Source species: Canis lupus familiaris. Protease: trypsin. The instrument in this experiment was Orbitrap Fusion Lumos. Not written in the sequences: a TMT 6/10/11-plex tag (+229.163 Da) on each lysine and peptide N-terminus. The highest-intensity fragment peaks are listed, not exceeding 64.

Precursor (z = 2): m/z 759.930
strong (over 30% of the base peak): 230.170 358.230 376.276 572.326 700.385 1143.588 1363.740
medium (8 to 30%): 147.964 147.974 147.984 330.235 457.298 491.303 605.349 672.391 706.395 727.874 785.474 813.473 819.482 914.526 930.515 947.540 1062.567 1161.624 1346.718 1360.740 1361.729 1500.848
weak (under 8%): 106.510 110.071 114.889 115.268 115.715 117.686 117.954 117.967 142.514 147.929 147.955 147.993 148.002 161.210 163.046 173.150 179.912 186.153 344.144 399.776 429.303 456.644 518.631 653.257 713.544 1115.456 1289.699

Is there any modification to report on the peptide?
No, there is none to report.

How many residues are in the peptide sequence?
Its length is 9 residues.

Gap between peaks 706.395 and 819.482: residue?
The interval measures 113.087 and matches leucine or isoleucine (L/I), residue mass 113.084.

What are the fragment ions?
230.17: intact tag | 330.24: a1 | 358.23: b1 | 376.28: y1 | 429.30: a2 | 457.30: b2 | 491.30: y2 | 572.33: b3 | 605.35: y3 | 672.39: a4 | 700.39: b4 | 706.40: y4 | 785.47: a5 | 813.47: b5 | 819.48: y5 | 914.53: b6 | 930.52: y6-NH3 | 947.54: y6 | 1062.57: y7 | 1143.59: b8 | 1161.62: y8

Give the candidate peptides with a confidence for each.
QVDQLTNDK (confident, 99%)